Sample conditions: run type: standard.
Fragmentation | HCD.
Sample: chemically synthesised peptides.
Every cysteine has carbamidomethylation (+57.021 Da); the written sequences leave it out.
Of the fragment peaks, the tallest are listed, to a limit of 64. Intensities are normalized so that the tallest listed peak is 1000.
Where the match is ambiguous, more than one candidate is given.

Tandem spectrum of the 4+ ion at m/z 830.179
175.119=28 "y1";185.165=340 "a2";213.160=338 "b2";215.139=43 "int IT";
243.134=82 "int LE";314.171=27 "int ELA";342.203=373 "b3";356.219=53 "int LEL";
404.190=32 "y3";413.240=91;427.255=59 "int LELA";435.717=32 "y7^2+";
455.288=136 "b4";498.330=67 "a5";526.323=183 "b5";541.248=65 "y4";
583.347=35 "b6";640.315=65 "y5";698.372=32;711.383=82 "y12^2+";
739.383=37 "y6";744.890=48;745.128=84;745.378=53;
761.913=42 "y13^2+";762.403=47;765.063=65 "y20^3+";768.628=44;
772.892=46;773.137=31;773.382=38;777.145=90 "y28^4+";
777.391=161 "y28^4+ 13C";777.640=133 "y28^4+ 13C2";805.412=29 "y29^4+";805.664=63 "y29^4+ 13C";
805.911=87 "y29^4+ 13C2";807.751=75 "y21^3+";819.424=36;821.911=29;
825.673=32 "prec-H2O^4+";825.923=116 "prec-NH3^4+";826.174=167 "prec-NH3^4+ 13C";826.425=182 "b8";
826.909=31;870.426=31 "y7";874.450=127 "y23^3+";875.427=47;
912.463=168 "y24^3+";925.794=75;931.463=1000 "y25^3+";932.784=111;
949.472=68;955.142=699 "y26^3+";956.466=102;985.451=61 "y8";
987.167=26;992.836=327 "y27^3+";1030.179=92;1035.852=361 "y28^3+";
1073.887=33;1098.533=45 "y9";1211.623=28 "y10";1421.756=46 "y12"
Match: VLELAGNEAQNSGERNITPLLLDMVVHNDR
Assignment confidence: 99%
Chemical formula: C140H233N43O48S
Backbone bonds with an ion: 21 of 29
Precursor neutral mass: 3316.687 Da
Order taken from the database: N11-I17, P19-L20, N28-D29